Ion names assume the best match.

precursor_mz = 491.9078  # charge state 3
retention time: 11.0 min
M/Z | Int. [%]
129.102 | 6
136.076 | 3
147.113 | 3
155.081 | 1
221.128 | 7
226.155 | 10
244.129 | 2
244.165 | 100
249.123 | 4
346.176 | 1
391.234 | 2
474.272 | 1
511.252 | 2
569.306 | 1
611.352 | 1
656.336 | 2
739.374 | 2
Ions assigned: 147.113 (y(1) +K), 569.306 (y(5)), 656.336 (y(6) +S), 129.102 (y(1)-H2O), 136.076 (imm(Y))
Ranked matches: {"GSNKGPNYSADHVK": 0.60}
Neutral mass: 1472.702 Da

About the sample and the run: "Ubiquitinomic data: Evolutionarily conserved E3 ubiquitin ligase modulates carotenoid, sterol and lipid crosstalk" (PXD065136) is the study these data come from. Sampled organism(s): Phaffia rhodozyma. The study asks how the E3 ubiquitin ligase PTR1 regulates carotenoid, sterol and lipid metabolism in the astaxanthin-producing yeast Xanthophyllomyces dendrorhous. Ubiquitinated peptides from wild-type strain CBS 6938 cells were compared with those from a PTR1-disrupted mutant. Experimental condition: strain: CBS 6938; genotype: wild type; material: cells; time: 12 h culture; extract: K-ε-GG ubiquitin remnant peptide enrichment. The protease here was trypsin. Run on Q Exactive HF-X, fragmented with HCD.